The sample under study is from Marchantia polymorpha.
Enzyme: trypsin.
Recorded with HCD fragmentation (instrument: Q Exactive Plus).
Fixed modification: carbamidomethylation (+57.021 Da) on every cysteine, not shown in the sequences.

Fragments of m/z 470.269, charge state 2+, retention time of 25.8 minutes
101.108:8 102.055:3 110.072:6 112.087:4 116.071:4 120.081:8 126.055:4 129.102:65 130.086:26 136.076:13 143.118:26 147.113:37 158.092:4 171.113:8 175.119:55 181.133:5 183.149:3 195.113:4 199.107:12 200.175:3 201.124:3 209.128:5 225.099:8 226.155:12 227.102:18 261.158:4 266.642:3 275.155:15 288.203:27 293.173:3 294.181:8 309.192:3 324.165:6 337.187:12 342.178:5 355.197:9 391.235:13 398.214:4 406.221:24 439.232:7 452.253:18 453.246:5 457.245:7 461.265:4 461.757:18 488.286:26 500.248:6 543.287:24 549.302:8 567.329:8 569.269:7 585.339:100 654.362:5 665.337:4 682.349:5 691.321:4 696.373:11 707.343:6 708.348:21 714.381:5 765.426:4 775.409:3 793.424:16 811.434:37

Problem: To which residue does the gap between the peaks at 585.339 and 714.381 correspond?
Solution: The gap equals 129.042 and corresponds to glutamate (E), which has a residue mass of 129.043.

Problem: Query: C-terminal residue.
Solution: Residue: lysine (K).

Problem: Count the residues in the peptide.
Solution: It has 8 residues.

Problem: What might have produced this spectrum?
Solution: KPEPPPFK 0.99

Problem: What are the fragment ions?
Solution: 585.339 [y5], 129.102 [y1-H2O], 811.434 [y7], 147.113 [y1], 488.286 [y4], 130.086 [y1-NH3], 406.221 [y7++], 227.102 [int. PE], 461.757 [prec-NH3++], 452.253 [b4], 793.424 [b7], 275.155 [b5++], 391.235 [y3], 199.107 [int. PE-CO], 226.155 [b2], 337.187 [b3-H2O], 696.373 [y6-H2O], 355.197 [b3], 120.081 [immonium F], 549.302 [b5], 294.181 [y2], 101.108 [a1], 439.232 [int. PPPF], 209.128 [b2-NH3], 342.178 [int. PPF], 714.381 [y6], 765.426 [a7], 461.265 [prec-H2O++], 195.113 [int. PP], 293.173 [y5++], 266.642 [b5-NH3++], 102.055 [immonium E], 775.409 [b7-H2O]

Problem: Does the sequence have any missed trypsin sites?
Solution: No missed sites.